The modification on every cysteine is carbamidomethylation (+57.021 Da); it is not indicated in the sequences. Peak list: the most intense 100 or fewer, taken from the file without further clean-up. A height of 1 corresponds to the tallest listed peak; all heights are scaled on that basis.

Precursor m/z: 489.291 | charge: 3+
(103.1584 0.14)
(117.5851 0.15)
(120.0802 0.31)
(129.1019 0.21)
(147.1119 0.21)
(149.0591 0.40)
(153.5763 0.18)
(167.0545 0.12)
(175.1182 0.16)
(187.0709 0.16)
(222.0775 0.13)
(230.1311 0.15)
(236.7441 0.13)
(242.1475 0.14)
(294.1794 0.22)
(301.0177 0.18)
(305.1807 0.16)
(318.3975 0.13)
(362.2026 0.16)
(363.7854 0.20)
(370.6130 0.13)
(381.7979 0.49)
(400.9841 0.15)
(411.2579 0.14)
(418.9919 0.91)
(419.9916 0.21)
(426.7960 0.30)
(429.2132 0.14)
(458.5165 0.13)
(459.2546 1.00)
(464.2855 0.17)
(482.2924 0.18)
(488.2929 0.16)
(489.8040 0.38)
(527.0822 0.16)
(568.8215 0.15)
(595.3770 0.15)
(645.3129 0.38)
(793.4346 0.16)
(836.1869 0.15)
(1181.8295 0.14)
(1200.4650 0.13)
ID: APLTVLLLGEPGTGK, 0.99
Mods: none
Elemental formula: C67H116N16O20
Monoisotopic mass: 1464.8552 Da
Explained intensity: 31%
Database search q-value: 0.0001
Neutral mass: 1464.851 Da
Residues the ladder does not order: A1-V5, G9-E10, T13-G14
Ions assigned: 147.1119 (y1) | 305.1807 (y3) | 362.2026 (y4) | 459.2546 (y5) | 230.1311 (y5++) | 645.3129 (y7) | 482.2924 (b5) | 595.3770 (b6) | 129.1019 (y1-H2O) | 464.2855 (b5-H2O) | 411.2579 (internal PLTV)

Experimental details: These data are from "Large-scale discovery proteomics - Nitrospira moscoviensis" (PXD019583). The sample was obtained from Nitrospira moscoviensis. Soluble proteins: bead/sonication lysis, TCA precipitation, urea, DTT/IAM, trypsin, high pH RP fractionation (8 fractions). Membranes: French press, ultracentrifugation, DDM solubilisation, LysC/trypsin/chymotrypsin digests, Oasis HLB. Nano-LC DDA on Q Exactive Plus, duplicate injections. Experimental condition: run type: fraction series; strain: M-1; genome: NZ_CP011801.1; material: cells; medium: NOB mineral salts medium with nitrite; setting: membrane bioreactor, steady state; extract: soluble protein fraction, high pH reversed-phase fractionated; fraction: high pH fraction 7. The enzyme used for digestion was trypsin.